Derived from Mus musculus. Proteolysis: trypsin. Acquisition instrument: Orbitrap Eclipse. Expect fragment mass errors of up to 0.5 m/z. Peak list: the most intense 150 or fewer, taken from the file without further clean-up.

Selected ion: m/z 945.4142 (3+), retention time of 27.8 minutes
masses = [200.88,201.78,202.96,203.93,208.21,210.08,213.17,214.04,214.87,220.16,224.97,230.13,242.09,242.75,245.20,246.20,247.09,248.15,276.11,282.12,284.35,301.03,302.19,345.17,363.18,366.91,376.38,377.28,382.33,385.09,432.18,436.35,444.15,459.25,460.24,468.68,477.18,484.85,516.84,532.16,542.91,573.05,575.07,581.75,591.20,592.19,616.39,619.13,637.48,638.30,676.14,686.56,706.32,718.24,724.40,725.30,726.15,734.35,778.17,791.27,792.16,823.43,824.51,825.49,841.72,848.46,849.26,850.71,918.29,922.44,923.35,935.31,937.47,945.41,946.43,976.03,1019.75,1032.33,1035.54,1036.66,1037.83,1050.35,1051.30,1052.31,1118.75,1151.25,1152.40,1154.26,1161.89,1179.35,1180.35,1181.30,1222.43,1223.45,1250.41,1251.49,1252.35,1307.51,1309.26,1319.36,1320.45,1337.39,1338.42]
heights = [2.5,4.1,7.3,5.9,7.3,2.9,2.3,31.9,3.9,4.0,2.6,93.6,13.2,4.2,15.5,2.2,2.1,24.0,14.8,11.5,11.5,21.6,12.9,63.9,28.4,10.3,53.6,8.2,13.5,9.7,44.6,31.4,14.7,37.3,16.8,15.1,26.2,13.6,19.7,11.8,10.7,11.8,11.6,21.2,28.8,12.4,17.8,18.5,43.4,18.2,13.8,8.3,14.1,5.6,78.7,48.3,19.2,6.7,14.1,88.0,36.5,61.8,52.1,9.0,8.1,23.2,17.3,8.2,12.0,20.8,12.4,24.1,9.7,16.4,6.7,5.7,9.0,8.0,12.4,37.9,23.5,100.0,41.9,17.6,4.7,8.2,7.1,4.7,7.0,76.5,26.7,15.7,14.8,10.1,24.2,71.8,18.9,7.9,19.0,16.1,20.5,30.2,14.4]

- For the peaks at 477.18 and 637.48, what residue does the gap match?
  The gap amounts to 160.30; the matching residue is cysteine (C) with carbamidomethylation at residue mass 160.03.

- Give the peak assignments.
  376.38 → y1 +K[TMT6plex]
477.18 → y2 +T
637.48 → y3 +C[Carbamidomethyl]
724.40 → y4 +S
823.43 → y5 +V
922.44 → y6 +V
1036.66 → y7 +N
345.17 → b1 +[TMT6plex]-D
459.25 → b2 +N
619.13 → b3 +C[Carbamidomethyl]
676.14 → b4 +G
791.27 → b5 +D
848.46 → b6 +G
935.31 → b7 +S
1050.35 → b8 +D
1250.41 → b10 +EA
1337.39 → b11 +S
706.32 → y4-H2O
918.29 → b7-NH3
1032.33 → b8-H2O
591.20 → a3
1179.35 → b9 or b20++
1222.43 → y9 or a10
377.28 → y1 M+1
638.30 → y3 M+1
725.30 → y4 M+1
792.16 → b5 M+1
923.35 → y6 M+1
1037.83 → y7 M+1
1051.30 → b8 M+1
1338.42 → b11 M+1

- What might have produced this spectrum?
  [TMT6plex]-DNC[Carbamidomethyl]GDGSDEASC[Carbamidomethyl]DSVNVVSC[Carbamidomethyl]TK[TMT6plex] (99%)

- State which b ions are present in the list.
  b1, b2, b3, b4, b5, b6, b7, b8, b10 and b11.

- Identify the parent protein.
  Suppressor of tumorigenicity 14 protein homolog (St14, P56677), residues 548 to 569.

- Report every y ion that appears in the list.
  y1, y2, y3, y4, y5, y6 and y7.

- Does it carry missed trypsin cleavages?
  No missed cleavages.